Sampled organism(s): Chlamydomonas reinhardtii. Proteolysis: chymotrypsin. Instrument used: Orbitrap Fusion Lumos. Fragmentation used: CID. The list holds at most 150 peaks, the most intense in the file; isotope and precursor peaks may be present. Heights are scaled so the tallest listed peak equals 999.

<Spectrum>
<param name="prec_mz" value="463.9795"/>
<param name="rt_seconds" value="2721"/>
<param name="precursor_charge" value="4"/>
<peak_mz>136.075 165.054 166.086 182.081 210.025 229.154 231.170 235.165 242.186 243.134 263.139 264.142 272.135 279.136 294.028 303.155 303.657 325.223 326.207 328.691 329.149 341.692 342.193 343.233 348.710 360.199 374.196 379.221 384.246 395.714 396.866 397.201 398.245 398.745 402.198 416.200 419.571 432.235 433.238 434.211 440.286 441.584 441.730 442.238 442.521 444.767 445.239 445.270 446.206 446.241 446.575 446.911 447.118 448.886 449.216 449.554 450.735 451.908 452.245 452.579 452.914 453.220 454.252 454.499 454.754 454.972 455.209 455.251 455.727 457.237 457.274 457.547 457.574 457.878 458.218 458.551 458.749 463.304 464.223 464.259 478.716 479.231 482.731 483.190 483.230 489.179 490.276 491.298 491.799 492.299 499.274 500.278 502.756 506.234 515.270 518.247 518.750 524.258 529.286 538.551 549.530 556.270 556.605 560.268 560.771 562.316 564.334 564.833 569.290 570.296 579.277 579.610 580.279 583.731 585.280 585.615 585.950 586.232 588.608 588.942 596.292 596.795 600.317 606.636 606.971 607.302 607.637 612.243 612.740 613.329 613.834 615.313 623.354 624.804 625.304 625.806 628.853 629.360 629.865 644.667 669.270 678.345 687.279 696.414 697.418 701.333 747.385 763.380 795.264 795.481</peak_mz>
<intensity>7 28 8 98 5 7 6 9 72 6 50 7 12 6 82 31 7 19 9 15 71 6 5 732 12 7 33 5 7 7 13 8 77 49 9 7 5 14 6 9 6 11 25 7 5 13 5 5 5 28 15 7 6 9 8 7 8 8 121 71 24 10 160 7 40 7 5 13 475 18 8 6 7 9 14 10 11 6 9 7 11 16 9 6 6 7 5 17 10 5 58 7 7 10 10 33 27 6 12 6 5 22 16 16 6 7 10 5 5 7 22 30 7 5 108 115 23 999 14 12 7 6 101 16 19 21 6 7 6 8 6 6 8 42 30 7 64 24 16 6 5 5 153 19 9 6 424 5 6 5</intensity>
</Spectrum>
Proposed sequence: no confident match